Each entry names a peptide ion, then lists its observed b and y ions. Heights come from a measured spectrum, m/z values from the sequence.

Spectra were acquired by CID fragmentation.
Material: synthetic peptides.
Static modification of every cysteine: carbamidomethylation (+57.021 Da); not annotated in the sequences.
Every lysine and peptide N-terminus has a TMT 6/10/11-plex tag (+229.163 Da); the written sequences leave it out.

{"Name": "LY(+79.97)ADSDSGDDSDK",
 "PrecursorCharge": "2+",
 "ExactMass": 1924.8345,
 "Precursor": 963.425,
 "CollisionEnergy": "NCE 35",
 "peaks": [[343.25, 6, "b1"], [376.28, 78, "y1"], [491.30, 4, "y2"], [577.75, 3, "y9^2+"], [578.33, 72, "y3"], [586.28, 11, "b2"], [657.32, 11, "b3"], [670.79, 2, "y11^2+"], [693.36, 59, "y4"], [772.35, 100, "b4"], [792.30, 2, "y12^2+"], [808.39, 7, "y5"], [859.38, 7, "b5"], [865.41, 19, "y6"], [952.44, 44, "y7"], [974.41, 66, "b6"], [1061.44, 6, "b7"], [1067.47, 7, "y8"], [1118.46, 4, "b8"], [1154.50, 71, "y9"], [1233.49, 51, "b9"], [1269.53, 12, "y10"], [1340.57, 4, "y11"], [1348.51, 51, "b10"], [1435.55, 3, "b11"], [1550.57, 54, "b12"], [1583.59, 6, "y12"]]}

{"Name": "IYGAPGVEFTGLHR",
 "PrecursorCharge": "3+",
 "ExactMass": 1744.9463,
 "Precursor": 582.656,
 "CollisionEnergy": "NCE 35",
 "peaks": [[175.12, 3, "y1"], [241.65, 1, "y4^2+"], [292.17, 4, "y5^2+"], [312.18, 9, "y2"], [343.25, 2, "b1"], [365.70, 11, "y6^2+"], [425.26, 6, "y3"], [430.22, 16, "y7^2+"], [479.76, 8, "y8^2+"], [482.28, 41, "y4"], [506.32, 3, "b2"], [556.80, 38, "y10^2+"], [563.34, 10, "b3"], [592.31, 1, "y11^2+"], [634.38, 100, "b4"], [702.36, 3, "y13^2+"], [730.40, 39, "y6"], [731.43, 16, "b5"], [786.42, 21, "b13^2+"], [788.45, 38, "b6"], [859.44, 37, "y7"], [887.52, 20, "b7"], [958.51, 2, "y8"], [1015.53, 4, "y9"], [1016.56, 17, "b8"], [1163.63, 2, "b9"]]}

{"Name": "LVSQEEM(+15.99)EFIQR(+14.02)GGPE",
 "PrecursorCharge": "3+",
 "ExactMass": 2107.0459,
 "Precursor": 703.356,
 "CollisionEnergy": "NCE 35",
 "peaks": [[245.11, 13, "y2"], [302.13, 3, "y3"], [343.25, 3, "b1"], [359.16, 8, "y4"], [385.71, 2, "y7^2+"], [442.32, 3, "b2"], [459.25, 1, "y8^2+"], [529.35, 13, "b3"], [597.28, 7, "y10^2+"], [657.41, 21, "b4"], [661.81, 3, "y11^2+"], [770.42, 7, "y7"], [786.46, 3, "b5"], [875.46, 77, "b12^2+"], [903.97, 17, "b13^2+"], [915.50, 5, "b6"], [917.48, 4, "y8"], [932.48, 100, "b14^2+"], [1046.53, 2, "y9"], [1062.53, 3, "b7"], [1191.58, 4, "b8"], [1338.64, 2, "b9"]]}

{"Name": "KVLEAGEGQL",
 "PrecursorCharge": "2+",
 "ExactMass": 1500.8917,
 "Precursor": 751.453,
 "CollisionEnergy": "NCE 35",
 "peaks": [[500.33, 8, "b5^2+"], [528.84, 9, "b6^2+"], [574.28, 2, "y6"], [587.43, 6, "b1"], [593.37, 29, "b7^2+"], [621.88, 14, "b8^2+"], [686.50, 100, "b2"], [703.33, 1, "y7"], [799.58, 6, "b3"], [928.62, 12, "b4"], [999.66, 7, "b5"], [1056.68, 3, "b6"], [1185.72, 5, "b7"], [1242.75, 5, "b8"]]}

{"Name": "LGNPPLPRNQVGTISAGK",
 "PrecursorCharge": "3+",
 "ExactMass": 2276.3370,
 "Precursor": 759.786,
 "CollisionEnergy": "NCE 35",
 "peaks": [[343.25, 8, "b1"], [376.28, 3, "y1"], [400.28, 7, "b2"], [433.30, 10, "y2"], [504.33, 7, "y3"], [514.32, 37, "b3"], [537.83, 5, "b8^2+"], [591.37, 21, "y4"], [594.86, 2, "b9^2+"], [611.37, 4, "b4"], [658.89, 5, "b10^2+"], [680.40, 1, "y11^2+"], [704.45, 7, "y5"], [708.42, 7, "b5"], [728.93, 15, "y12^2+"], [736.93, 3, "b12^2+"], [785.47, 2, "y13^2+"], [787.45, 10, "b13^2+"], [805.50, 4, "y6"], [821.51, 21, "b6"], [833.99, 14, "y14^2+"], [844.00, 12, "b14^2+"], [862.52, 15, "y7"], [882.52, 100, "y15^2+"], [887.51, 4, "b15^2+"], [923.03, 6, "b16^2+"], [939.54, 12, "y16^2+"], [951.54, 4, "b17^2+"], [961.59, 5, "y8"], [968.05, 41, "y17^2+"], [1089.65, 2, "y9"], [1203.69, 3, "y10"]]}

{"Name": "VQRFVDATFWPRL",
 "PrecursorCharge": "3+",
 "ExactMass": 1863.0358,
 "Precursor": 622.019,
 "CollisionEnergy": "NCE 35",
 "peaks": [[307.20, 10, "b3^2+"], [329.24, 2, "b1"], [380.74, 5, "b4^2+"], [385.26, 7, "y3"], [430.27, 5, "b5^2+"], [457.30, 5, "b2"], [487.78, 100, "b6^2+"], [523.30, 5, "b7^2+"], [571.34, 14, "y4"], [573.83, 10, "b8^2+"], [613.40, 2, "b3"], [647.36, 24, "b9^2+"], [718.40, 14, "y5"], [740.40, 26, "b10^2+"], [768.41, 5, "y12^2+"], [788.93, 5, "b11^2+"], [819.45, 12, "y6"], [890.49, 60, "y7"], [1005.52, 7, "y8"], [1251.65, 2, "y10"], [1293.72, 2, "b9"]]}

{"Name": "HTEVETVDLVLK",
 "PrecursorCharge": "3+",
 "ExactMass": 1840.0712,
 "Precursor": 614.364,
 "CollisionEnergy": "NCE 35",
 "peaks": [[376.28, 53, "y1"], [463.74, 3, "b6^2+"], [489.36, 47, "y2"], [513.28, 2, "b7^2+"], [570.79, 12, "b8^2+"], [588.43, 11, "y3"], [627.33, 43, "b9^2+"], [676.87, 100, "b10^2+"], [701.51, 1, "y4"], [733.41, 60, "b11^2+"], [816.54, 3, "y5"]]}

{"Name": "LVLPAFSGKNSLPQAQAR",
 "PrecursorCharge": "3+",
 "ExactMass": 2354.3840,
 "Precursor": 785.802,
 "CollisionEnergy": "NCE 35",
 "peaks": [[343.25, 19, "b1"], [374.21, 1, "y3"], [435.74, 1, "y8^2+"], [442.32, 27, "b2"], [445.25, 2, "y4"], [555.41, 30, "b3"], [573.31, 2, "y5"], [652.46, 2, "b4"], [670.36, 31, "y6"], [671.39, 12, "y10^2+"], [686.44, 17, "b9^2+"], [699.90, 6, "y11^2+"], [723.50, 8, "b5"], [743.46, 23, "b10^2+"], [786.98, 1, "b11^2+"], [816.95, 6, "y13^2+"], [843.52, 31, "b12^2+"], [852.47, 5, "y14^2+"], [870.48, 13, "y8"], [892.05, 8, "b13^2+"], [901.00, 100, "y15^2+"], [956.08, 9, "b14^2+"], [957.60, 38, "b7"], [984.52, 8, "y9"], [991.60, 8, "b15^2+"], [1007.08, 38, "y17^2+"], [1014.62, 1, "b8"], [1055.62, 6, "b16^2+"], [1091.14, 10, "b17^2+"], [1341.78, 1, "y10"], [1398.80, 2, "y11"], [1485.83, 2, "y12"], [1800.99, 2, "y15"]]}

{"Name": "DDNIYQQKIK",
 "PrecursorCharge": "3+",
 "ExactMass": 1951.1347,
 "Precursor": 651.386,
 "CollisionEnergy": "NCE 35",
 "peaks": [[345.20, 20, "b1"], [376.28, 37, "y1"], [423.81, 9, "y3^2+"], [460.22, 56, "b2"], [487.84, 17, "y4^2+"], [489.36, 28, "y2"], [551.87, 18, "y5^2+"], [574.27, 19, "b3"], [633.40, 25, "y6^2+"], [687.35, 28, "b4"], [689.94, 12, "y7^2+"], [732.40, 54, "b8^2+"], [746.97, 100, "y8^2+"], [788.94, 42, "b9^2+"], [804.48, 43, "y9^2+"], [846.62, 13, "y3"], [850.41, 16, "b5"], [974.68, 7, "y4"], [978.47, 11, "b6"], [1102.73, 6, "y5"], [1106.53, 6, "b7"], [1265.80, 3, "y6"]]}

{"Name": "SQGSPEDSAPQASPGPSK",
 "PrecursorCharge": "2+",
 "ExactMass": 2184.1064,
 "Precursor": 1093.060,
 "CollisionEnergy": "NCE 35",
 "peaks": [[317.20, 1, "b1"], [376.28, 7, "y1"], [445.26, 6, "b2"], [502.28, 4, "b3"], [549.31, 1, "y9^2+"], [560.36, 15, "y3"], [589.31, 17, "b4"], [617.38, 15, "y4"], [714.43, 100, "y5"], [801.47, 31, "y6"], [815.41, 10, "b6"], [872.50, 16, "y7"], [930.44, 86, "b7"], [934.96, 1, "y17^2+"], [1000.56, 5, "y8"], [1017.47, 23, "b8"], [1097.62, 9, "y9"], [1168.65, 8, "y10"], [1185.56, 1, "b10"], [1255.68, 51, "y11"], [1313.62, 10, "b11"], [1370.71, 8, "y12"], [1384.65, 24, "b12"], [1471.69, 41, "b13"], [1568.74, 1, "b14"], [1596.81, 14, "y14"], [1625.76, 4, "b15"], [1683.84, 3, "y15"], [1740.86, 3, "y16"], [1809.85, 2, "b17"]]}

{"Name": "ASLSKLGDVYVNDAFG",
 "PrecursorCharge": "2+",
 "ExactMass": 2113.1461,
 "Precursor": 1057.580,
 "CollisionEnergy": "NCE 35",
 "peaks": [[501.32, 1, "b3"], [588.36, 1, "b4"], [615.88, 29, "b8^2+"], [665.41, 10, "b9^2+"], [746.94, 23, "b10^2+"], [796.48, 13, "b11^2+"], [853.50, 9, "b12^2+"], [884.41, 1, "y8"], [911.01, 100, "b13^2+"], [945.61, 6, "b5"], [946.53, 51, "b14^2+"], [1020.06, 24, "b15^2+"], [1058.70, 1, "b6"], [1115.72, 2, "b7"], [1230.75, 13, "b8"], [1329.81, 6, "b9"], [1492.88, 3, "b10"], [1591.95, 3, "b11"]]}

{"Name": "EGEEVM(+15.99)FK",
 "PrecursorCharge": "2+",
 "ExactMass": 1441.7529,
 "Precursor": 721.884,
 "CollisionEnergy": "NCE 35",
 "peaks": [[359.21, 39, "b1"], [376.28, 52, "y1"], [416.23, 12, "b2"], [523.34, 37, "y2"], [542.78, 3, "y7^2+"], [545.28, 83, "b3"], [670.38, 40, "y3"], [674.32, 100, "b4"], [769.45, 33, "y4"], [773.39, 62, "b5"], [898.49, 44, "y5"], [920.42, 26, "b6"], [1027.53, 6, "y6"], [1067.49, 25, "b7"], [1084.55, 49, "y7"]]}

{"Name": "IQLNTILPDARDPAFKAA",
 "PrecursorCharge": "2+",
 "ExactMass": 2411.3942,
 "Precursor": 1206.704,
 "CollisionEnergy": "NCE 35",
 "peaks": [[471.31, 6, "b2"], [518.35, 3, "y3"], [584.40, 5, "b3"], [588.34, 3, "y9^2+"], [645.85, 2, "y10^2+"], [665.42, 4, "y4"], [698.44, 8, "b4"], [736.46, 1, "y5"], [750.92, 1, "y12^2+"], [790.45, 4, "b12^2+"], [799.49, 16, "b5"], [807.46, 1, "y13^2+"], [833.51, 65, "y6"], [857.99, 2, "y14^2+"], [874.50, 2, "b14^2+"], [912.57, 26, "b6"], [915.01, 3, "y15^2+"], [948.03, 3, "b15^2+"], [948.54, 4, "y7"], [971.55, 2, "y16^2+"], [1025.66, 33, "b7"], [1035.58, 6, "y17^2+"], [1104.64, 10, "y8"], [1122.71, 3, "b8"], [1126.66, 25, "b16^2+"], [1162.18, 24, "b17^2+"], [1175.67, 100, "y9"], [1237.74, 37, "b9"], [1290.70, 3, "y10"], [1308.77, 2, "b10"], [1387.75, 22, "y11"], [1464.87, 3, "b11"], [1500.84, 9, "y12"], [1579.90, 54, "b12"], [1613.92, 4, "y13"], [1714.97, 3, "y14"], [1747.99, 2, "b14"], [1829.01, 3, "y15"], [1895.06, 2, "b15"], [1942.10, 2, "y16"]]}